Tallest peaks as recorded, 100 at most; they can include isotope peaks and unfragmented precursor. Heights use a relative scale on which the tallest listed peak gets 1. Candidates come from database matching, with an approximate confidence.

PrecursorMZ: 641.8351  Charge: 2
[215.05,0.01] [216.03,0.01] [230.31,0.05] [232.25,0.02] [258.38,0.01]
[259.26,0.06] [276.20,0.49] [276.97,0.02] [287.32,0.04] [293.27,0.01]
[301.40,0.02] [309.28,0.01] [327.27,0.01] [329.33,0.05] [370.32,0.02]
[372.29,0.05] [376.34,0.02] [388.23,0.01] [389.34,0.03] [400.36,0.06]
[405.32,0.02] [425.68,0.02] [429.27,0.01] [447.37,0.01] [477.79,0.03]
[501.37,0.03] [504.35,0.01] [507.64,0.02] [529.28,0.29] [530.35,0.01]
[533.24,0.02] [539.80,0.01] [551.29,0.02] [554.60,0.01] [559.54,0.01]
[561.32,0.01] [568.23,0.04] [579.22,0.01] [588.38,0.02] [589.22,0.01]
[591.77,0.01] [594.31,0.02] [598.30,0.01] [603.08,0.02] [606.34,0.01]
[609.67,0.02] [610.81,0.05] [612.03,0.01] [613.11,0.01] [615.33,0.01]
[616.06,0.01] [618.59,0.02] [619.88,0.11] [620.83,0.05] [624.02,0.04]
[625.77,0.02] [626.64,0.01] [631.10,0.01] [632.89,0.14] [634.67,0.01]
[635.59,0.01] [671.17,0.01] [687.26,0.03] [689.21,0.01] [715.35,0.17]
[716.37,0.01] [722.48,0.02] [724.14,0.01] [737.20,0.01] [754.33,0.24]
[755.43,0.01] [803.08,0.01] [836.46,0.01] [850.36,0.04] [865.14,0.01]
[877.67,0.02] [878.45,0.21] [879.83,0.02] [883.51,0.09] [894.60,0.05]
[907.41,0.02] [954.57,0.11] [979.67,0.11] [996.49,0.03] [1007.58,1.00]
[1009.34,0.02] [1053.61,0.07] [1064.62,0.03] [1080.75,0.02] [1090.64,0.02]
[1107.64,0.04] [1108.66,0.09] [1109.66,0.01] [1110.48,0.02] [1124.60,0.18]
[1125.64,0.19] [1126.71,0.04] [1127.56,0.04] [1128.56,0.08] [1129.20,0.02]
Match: [TMT6plex]-GIEWYETR
Reliability: 99%
Runners-up: none close
Modified residues: a TMT 6/10/11-plex tag on the N-terminus | Molecular formula: C56[13C]4H88N13[15N]O17 | Calculated mass: 1281.6556 Da | Intensity explained: 59% | Cleavages seen: 7 of 7 | Taxon: Paratrimastix pyriformis | Residues the ladder does not order: none
Annotation: 276.20 (y2), 287.32 (b1), 372.29 (a2), 400.36 (b2), 501.37 (a3), 529.28 (b3), 530.35 (b3 13C), 551.29 (y4-NH3), 568.23 (y4), 632.89 (prec-H2O++), 715.35 (b4), 716.37 (b4 13C), 754.33 (y5), 755.43 (y5 13C), 878.45 (b5), 883.51 (y6), 979.67 (a6 or y7-NH3), 996.49 (y7), 1007.58 (b6), 1108.66 (b7), 1109.66 (b7 13C)

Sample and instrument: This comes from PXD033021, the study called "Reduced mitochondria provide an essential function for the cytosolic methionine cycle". Sampled organism(s): Paratrimastix pyriformis. Peptides were produced with trypsin as the protease. How were the spectra acquired? On Orbitrap Fusion, using CID. Fragment m/z values are accurate only to about 0.5.